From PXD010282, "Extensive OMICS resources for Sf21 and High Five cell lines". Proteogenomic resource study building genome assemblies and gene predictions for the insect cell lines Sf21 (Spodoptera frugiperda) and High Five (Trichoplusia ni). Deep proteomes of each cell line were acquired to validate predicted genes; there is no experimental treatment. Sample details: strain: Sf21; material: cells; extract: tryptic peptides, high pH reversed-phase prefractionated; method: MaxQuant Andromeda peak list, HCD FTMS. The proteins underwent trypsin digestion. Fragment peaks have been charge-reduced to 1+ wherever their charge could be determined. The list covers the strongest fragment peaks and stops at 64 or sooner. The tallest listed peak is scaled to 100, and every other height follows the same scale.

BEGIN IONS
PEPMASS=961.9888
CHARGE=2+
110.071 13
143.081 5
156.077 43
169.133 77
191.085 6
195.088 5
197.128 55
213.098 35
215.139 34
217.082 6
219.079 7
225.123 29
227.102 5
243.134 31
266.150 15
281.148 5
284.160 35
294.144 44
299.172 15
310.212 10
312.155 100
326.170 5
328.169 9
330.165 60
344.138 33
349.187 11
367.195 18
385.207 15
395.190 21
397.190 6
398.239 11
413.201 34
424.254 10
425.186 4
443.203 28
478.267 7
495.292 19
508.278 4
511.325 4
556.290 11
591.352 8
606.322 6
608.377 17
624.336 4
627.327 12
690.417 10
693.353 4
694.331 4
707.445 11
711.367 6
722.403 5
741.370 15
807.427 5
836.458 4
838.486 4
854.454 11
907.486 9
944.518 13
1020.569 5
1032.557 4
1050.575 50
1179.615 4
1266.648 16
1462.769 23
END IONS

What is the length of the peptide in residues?
The peptide has 18 residues.

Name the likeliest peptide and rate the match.
ELSMPVSEPVLNALVMGH - 99%

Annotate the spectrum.
156.077 [y1] | 213.098 [y2] | 344.138 [y3] | 443.203 [y4] | 556.290 [y5] | 627.327 [y6] | 741.370 [y7] | 854.454 [y8] | 1050.575 [y10] | 1179.615 [y11] | 1266.648 [y12] | 1462.769 [y14] | 243.134 [b2] | 330.165 [b3] | 195.088 [y2-H2O] | 225.123 [b2-H2O] | 312.155 [b3-H2O] | 215.139 [a2] | 169.133 [internal-PV-CO] | 191.085 [internal-SM-CO] | 197.128 [internal-PV] | 217.082 [internal-SE] | 219.079 [internal-SM] | 227.102 [internal-EP] | 266.150 [internal-PVS-H2O] | 284.160 [internal-PVS] | 299.172 [internal-LNA] | 310.212 [internal-PVL] | 326.170 [internal-EPV] | 328.169 [internal-MPV] | 398.239 [internal-VLNA] | 413.201 [internal-PVSE] | 424.254 [internal-PVLN] | 495.292 [internal-PVLNA] | 608.377 [internal-PVLNAL] | 110.071 [immonium H]

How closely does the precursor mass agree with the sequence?
The calculated m/z equals 961.9894; accordingly, the error equals -0.6 ppm.

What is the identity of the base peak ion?
m/z 312.155 is identified as b3-H2O, representing the first 3 residues (ELS), charge 1+ after loss of water.